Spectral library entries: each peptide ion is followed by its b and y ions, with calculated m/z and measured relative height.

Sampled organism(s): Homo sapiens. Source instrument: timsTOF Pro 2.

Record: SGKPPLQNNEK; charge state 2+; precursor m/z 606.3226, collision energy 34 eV
370.208 (999)[b4] 390.198 (589)[y3] 504.241 (448)[y4] 632.300 (577)[y5]
745.384 (589)[y6] 842.437 (295)[y7] 939.489 (525)[y8]

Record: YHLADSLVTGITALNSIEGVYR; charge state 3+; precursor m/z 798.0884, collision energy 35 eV
338.182 (563)[y2] 485.251 (230)[b4] 494.272 (396)[y4] 529.269 (999)[b10²⁺]
623.315 (468)[y5] 671.854 (500)[b13²⁺] 687.310 (285)[b6] 800.394 (166)[b7]
937.474 (404)[y8] 1050.558 (87)[y9] 1121.595 (79)[y10] 1170.615 (595)[b11]

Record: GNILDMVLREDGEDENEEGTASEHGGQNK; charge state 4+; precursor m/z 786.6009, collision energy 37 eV
285.156 (627)[b3] 398.240 (223)[b4] 428.699 (652)[y8²⁺] 446.236 (512)[y4]
503.257 (520)[y5] 513.267 (190)[b5] 514.741 (751)[y10²⁺] 543.252 (793)[y11²⁺]
607.773 (809)[y12²⁺] 640.316 (405)[y6] 672.295 (627)[y13²⁺] 729.316 (479)[y14²⁺]
769.359 (603)[y7] 793.838 (999)[y15²⁺] 856.391 (347)[y8] 915.872 (528)[y17²⁺]
927.428 (149)[y9] 944.383 (578)[y18²⁺] 1001.896 (726)[y19²⁺] 1012.561 (116)[b9]
1028.476 (182)[y10] 1085.497 (528)[y11] 1141.603 (223)[b10] 1144.468 (107)[y21²⁺]
1214.540 (99)[y12] 1256.630 (149)[b11] 1349.580 (570)[b25²⁺] 1442.694 (206)[b13]
1457.625 (454)[y14]

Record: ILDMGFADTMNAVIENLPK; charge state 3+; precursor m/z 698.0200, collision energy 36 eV
342.202 (999)[b3] 357.250 (633)[y3] 442.266 (216)[y8²⁺] 471.293 (782)[y4]
473.243 (733)[b4] 530.264 (682)[b5] 600.335 (366)[y5] 677.333 (216)[b6]
713.419 (533)[y6] 748.370 (425)[b7] 812.488 (633)[y7] 863.397 (533)[b8]
883.525 (325)[y8] 964.444 (366)[b9] 997.568 (258)[y9] 1229.656 (524)[y11]
1280.565 (591)[b12]

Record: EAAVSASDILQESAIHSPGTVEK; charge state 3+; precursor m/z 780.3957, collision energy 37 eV
272.124 (335)[b3] 276.155 (291)[y2] 371.193 (445)[b4] 458.225 (329)[b5]
484.264 (143)[y9²⁺] 630.346 (346)[y6] 691.849 (456)[y13²⁺] 717.378 (291)[y7]
731.321 (516)[b8] 748.391 (368)[y14²⁺] 804.933 (379)[y15²⁺] 844.405 (170)[b9]
854.437 (313)[y8] 855.421 (225)[b17²⁺] 862.447 (269)[y16²⁺] 905.963 (209)[y17²⁺]
941.481 (999)[y18²⁺] 967.521 (225)[y9] 984.997 (977)[y19²⁺] 1034.531 (439)[y20²⁺]
1038.558 (209)[y10] 1070.050 (307)[y21²⁺] 1125.590 (368)[y11] 1254.632 (225)[y12]

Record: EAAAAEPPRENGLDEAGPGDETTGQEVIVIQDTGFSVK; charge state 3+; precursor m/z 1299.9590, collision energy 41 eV
414.198 (999)[b5] 480.282 (410)[y4] 537.303 (400)[y5] 543.241 (699)[b6]
881.436 (290)[y8] 994.520 (270)[y9] 1093.589 (210)[y10] 1110.555 (679)[y21²⁺]
1206.673 (100)[y11] 1346.602 (669)[b27²⁺] 1573.250 (619)[b31²⁺] 1678.767 (539)[b17]

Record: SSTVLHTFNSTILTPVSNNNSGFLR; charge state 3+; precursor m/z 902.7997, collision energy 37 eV
554.281 (470)[y10²⁺] 579.325 (145)[y5] 588.288 (330)[b11²⁺] 602.807 (999)[y11²⁺]
625.330 (213)[b6] 644.830 (320)[b12²⁺] 653.331 (131)[y12²⁺] 693.368 (398)[y6]
701.372 (427)[b13²⁺] 709.873 (441)[y13²⁺] 726.378 (252)[b7] 751.896 (854)[b14²⁺]
766.415 (209)[y14²⁺] 800.422 (340)[b15²⁺] 807.411 (262)[y7] 849.957 (514)[b16²⁺]
873.446 (44)[b8] 921.454 (306)[y8] 987.489 (204)[b9] 1008.486 (150)[y9]
1074.521 (267)[b10] 1107.554 (238)[y10] 1108.053 (112)[b21²⁺] 1175.569 (437)[b11]
1204.607 (209)[y11] 1288.653 (170)[b12] 1305.655 (291)[y12] 1401.737 (291)[b13]
1418.739 (116)[y13] 1502.785 (209)[b14]

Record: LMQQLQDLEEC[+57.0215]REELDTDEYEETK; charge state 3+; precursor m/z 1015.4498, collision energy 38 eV
245.132 (938)[b2] 248.160 (692)[y2] 373.190 (648)[b3] 501.249 (657)[b4]
506.246 (228)[y4] 614.333 (701)[b5] 621.772 (710)[y10²⁺] 669.309 (683)[y5]
742.392 (298)[b6] 798.352 (657)[y6] 828.865 (526)[y13²⁺] 837.385 (508)[b13²⁺]
857.419 (806)[b7] 908.881 (999)[y14²⁺] 913.379 (210)[y7] 958.448 (412)[b15²⁺]
970.503 (412)[b8] 973.402 (447)[y15²⁺] 1014.426 (447)[y8] 1015.962 (315)[b16²⁺]
1037.923 (526)[y16²⁺] 1066.485 (815)[b17²⁺] 1094.465 (482)[y17²⁺] 1099.545 (289)[b9]
1129.453 (421)[y9] 1151.979 (719)[y18²⁺] 1188.520 (412)[b19²⁺] 1216.008 (368)[y19²⁺]
1242.537 (456)[y10] 1272.550 (491)[y20²⁺] 1336.579 (579)[y21²⁺] 1371.580 (798)[y11]
1400.609 (342)[y22²⁺] 1500.622 (272)[y12]

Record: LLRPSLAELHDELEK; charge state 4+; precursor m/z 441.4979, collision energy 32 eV
340.726 (93)[b6²⁺] 383.277 (587)[b3] 385.688 (752)[y6²⁺] 518.282 (505)[y4]
567.361 (752)[b5] 633.309 (999)[y5] 751.482 (422)[b7] 770.368 (206)[y6]
880.525 (917)[b8] 993.609 (505)[b9] 1196.616 (608)[y10]

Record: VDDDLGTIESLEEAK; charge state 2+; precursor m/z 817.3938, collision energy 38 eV
347.193 (314)[y3] 445.157 (999)[b4] 476.235 (128)[y4] 558.241 (435)[b5]
676.351 (385)[y6] 716.310 (571)[b7] 805.394 (278)[y7] 829.394 (557)[b8]
918.478 (307)[y8] 958.436 (143)[b9] 1019.526 (314)[y9] 1045.468 (207)[b10]
1076.547 (685)[y10] 1189.631 (214)[y11] 1304.658 (207)[y12]

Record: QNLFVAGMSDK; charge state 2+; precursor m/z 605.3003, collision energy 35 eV
243.109 (541)[b2] 349.172 (577)[y3] 356.193 (274)[b3] 480.212 (434)[y4]
503.261 (321)[b4] 537.234 (999)[y5] 608.271 (773)[y6] 673.367 (143)[b6]
707.339 (500)[y7] 730.388 (315)[b7] 854.408 (315)[y8] 967.492 (511)[y9]
1081.535 (113)[y10]